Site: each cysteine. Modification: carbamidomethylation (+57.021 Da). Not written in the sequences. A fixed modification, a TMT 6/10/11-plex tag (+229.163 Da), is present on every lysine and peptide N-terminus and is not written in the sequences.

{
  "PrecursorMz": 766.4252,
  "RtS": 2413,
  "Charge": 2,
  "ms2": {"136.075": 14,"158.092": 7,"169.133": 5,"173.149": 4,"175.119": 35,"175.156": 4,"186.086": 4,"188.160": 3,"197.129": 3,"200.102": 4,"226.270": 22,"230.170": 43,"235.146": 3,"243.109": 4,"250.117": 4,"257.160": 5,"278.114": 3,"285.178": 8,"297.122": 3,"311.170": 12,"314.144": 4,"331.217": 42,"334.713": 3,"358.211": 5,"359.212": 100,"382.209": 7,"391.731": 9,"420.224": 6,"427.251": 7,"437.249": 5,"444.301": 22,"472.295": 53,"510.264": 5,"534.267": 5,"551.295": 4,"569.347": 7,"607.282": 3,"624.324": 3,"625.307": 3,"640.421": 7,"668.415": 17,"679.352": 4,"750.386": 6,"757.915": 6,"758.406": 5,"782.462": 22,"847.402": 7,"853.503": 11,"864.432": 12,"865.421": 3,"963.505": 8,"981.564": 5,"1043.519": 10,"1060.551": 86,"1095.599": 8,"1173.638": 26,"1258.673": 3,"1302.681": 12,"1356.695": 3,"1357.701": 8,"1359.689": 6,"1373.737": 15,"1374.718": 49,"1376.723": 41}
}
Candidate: ELPVNAQNYVR
Confidence in the match: 99%
Lower-ranked matches: nothing close
Calculated monoisotopic mass: 1530.8357 Da
Mass error: +0.1 ppm
Backbone bonds with an ion: 10 of 10
Protein: Adenylosuccinate synthetase isozyme 2 (ADSS2, P30520)
Position in protein: 420-430
Measured neutral mass: 1530.836 Da
Order not fixed by the main ion series: none
Peak identities: 175.119 -> y1, 437.249 -> y3, 551.295 -> y4, 679.352 -> y5, 750.386 -> y6, 864.432 -> y7, 963.505 -> y8, 1060.551 -> y9, 1173.638 -> y10, 359.212 -> b1, 472.295 -> b2, 569.347 -> b3, 668.415 -> b4, 782.462 -> b5, 853.503 -> b6, 981.564 -> b7, 1095.599 -> b8, 1258.673 -> b9, 158.092 -> y1-17, 257.160 -> y2-17, 420.224 -> y3-17, 534.267 -> y4-17, 847.402 -> y7-17, 1043.519 -> y9-17, 331.217 -> a1, 444.301 -> a2, 640.421 -> a4, 757.915 -> parent-17^2, 169.133 -> int. PV-28, 186.086 -> int. NA, 197.129 -> int. PV, 200.102 -> int. AQ, 243.109 -> int. QN, 250.117 -> int. NY-28, 278.114 -> int. NY, 311.170 -> int. PVN, 314.144 -> int. NAQ, 382.209 -> int. PVNA, 510.264 -> int. PVNAQ, 136.075 -> imm Y, 230.170 -> cleaved tag

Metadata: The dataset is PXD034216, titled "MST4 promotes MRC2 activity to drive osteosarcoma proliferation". Organism of origin: Homo sapiens. Experimental condition: strain: SaOS-2; material: osteosarcoma cells; tmt mix: MST4 overexpression and empty vector control, three replicates each. Proteins were digested with trypsin. Peptides were fragmented with HCD and the spectra were recorded on Orbitrap Fusion.